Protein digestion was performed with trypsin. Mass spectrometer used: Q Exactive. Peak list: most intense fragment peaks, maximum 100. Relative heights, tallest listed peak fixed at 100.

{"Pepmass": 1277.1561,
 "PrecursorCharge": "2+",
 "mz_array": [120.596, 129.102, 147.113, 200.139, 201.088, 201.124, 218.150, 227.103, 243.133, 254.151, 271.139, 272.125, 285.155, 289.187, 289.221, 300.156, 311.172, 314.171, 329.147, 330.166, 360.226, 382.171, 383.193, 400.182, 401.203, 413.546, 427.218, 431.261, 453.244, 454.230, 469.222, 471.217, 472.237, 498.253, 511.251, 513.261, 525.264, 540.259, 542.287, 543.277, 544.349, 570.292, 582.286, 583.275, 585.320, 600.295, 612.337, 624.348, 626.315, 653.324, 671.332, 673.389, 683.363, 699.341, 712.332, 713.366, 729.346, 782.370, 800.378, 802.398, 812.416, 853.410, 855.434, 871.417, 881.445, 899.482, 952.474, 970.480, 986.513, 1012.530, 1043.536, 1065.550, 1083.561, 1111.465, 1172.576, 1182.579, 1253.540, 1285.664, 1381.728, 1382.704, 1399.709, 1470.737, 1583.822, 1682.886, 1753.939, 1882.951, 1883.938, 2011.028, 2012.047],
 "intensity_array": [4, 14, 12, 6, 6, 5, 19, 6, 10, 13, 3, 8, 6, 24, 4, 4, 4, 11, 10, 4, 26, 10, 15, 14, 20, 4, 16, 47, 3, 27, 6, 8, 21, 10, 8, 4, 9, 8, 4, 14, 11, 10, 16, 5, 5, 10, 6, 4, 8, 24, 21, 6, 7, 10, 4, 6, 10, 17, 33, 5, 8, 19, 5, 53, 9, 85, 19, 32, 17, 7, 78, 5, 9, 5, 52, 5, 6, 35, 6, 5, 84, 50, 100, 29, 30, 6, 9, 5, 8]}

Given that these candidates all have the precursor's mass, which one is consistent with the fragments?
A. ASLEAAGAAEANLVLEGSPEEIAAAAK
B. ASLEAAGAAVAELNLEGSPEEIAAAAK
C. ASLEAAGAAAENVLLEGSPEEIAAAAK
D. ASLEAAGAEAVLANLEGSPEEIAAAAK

The answer is D.

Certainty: 99%
Fragment annotation:
- y(1)-H2O, 129.10
- y(1), 147.11
- y(2)-H2O, 200.14
- internal EA, 201.09
- y(2)-NH3, 201.12
- y(2), 218.15
- internal PE, 227.10
- internal LE, 243.13
- b(3)-H2O, 254.15
- internal AAGA, 271.14
- internal EAA, 272.13
- internal AAAA, 285.16
- y(3), 289.19
- internal EAV, 300.16
- internal LEA, 314.17
- internal EAAG, 329.15
- internal SLE, 330.17
- y(4), 360.23
- b(4)-H2O, 383.19
- b(4), 401.20
- y(5), 431.26
- b(5)-H2O, 454.23
- b(5), 472.24
- b(6)-H2O, 525.26
- b(6), 543.28
- y(6), 544.35
- b(7)-H2O, 582.29
- b(7), 600.30
- b(8)-H2O, 653.32
- b(8), 671.33
- y(7), 673.39
- b(9)-H2O, 782.37
- b(9), 800.38
- b(10)-H2O, 853.41
- b(10), 871.42
- y(9), 899.48
- b(11)-H2O, 952.47
- b(11), 970.48
- y(10), 986.51
- y(11), 1043.54
- b(12)-H2O, 1065.55
- b(12), 1083.56
- y(12), 1172.58
- y(13), 1285.66
- b(15), 1381.73
- y(14), 1399.71
- y(15), 1470.74
- y(16), 1583.82
- y(17), 1682.89
- y(18), 1753.94
- y(19), 1882.95
- y(19) M+1, 1883.94
- y(21), 2011.03
- y(21) M+1, 2012.05